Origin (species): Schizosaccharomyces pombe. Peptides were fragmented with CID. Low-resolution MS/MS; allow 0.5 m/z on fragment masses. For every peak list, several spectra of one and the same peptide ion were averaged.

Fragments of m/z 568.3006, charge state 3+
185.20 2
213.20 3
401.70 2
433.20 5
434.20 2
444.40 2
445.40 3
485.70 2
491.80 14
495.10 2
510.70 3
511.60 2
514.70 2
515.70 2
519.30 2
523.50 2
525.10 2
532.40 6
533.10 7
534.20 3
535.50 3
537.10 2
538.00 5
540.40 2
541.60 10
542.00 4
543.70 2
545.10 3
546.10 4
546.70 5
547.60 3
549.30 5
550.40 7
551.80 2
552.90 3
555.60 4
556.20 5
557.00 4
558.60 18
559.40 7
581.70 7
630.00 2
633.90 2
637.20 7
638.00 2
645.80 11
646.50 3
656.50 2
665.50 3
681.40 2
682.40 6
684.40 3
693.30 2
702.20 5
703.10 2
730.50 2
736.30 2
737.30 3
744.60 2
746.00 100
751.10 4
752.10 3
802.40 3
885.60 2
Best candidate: VLSIQSSVSHGYVGNR
Match confidence: 99%
Formula: C73H119N23O24
Share of listed intensity explained: 42%
Backbone bonds with an ion: 4 of 15
Protein: Putative pyridoxal kinase C18.10 (SPCC18.10, O74860)
Residues: 14-29
Protein's organism: Schizosaccharomyces pombe
Order not fixed by the main ion series: V1-L2, S3-I4, S6-Y12, V13-R16
Annotated peaks:
645.80: y12^2
746.00: y14^2
213.20: b2
541.60: b5
630.00: b12^2
491.80: y14-H2O^3
185.20: a2